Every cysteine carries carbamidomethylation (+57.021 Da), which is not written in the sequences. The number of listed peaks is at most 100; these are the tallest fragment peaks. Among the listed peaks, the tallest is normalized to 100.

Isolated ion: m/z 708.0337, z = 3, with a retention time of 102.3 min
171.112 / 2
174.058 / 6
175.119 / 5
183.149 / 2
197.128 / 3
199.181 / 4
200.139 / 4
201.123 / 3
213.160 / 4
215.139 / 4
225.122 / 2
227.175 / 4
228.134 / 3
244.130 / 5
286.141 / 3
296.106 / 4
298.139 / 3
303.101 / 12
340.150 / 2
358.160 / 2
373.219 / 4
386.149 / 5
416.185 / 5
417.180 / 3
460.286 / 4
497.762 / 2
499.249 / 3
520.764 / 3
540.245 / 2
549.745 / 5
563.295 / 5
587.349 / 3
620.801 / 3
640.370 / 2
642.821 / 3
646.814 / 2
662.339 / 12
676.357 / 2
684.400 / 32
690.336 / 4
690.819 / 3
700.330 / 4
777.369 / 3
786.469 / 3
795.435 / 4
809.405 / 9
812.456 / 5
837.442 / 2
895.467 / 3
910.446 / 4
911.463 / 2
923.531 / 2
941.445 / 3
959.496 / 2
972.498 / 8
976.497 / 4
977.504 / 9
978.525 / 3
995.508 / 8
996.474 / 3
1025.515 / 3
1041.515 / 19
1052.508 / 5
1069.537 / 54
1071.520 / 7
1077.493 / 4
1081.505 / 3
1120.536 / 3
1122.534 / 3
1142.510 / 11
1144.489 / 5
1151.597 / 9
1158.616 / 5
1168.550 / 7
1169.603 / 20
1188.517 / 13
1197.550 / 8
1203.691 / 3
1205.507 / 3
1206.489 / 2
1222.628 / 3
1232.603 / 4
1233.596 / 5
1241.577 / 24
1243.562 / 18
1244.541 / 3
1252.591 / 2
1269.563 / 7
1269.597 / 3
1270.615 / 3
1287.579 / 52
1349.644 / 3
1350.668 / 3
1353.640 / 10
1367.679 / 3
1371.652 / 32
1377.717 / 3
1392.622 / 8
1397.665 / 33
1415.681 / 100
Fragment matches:
175.119	y1
199.181	a2
227.175	b2
460.286	y4
662.339	y6
809.405	y7
910.446	y8
996.474	y19-NH3(2+)
1081.505	y10
1168.550	y11
1252.591	y12-NH3
1269.597	y12
1349.644	y13-NH3
Plausible peptides:
  ILMDGLIPTSGNTFSDTALR (fairly high)
Modified residues: none
Mass error: +0.8 ppm
Share of listed intensity explained: 8%
Bond coverage: 9 of 19

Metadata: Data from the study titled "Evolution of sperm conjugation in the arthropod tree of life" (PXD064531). Conditions of this sample: organism: Cuerna striata; material: spermatostyles (pooled from several males); extract: SDS-PAGE gel slice, in-gel tryptic digest; fraction: gel slice 4. The protein sample was treated with trypsin for digestion. Source instrument: Orbitrap Fusion Lumos.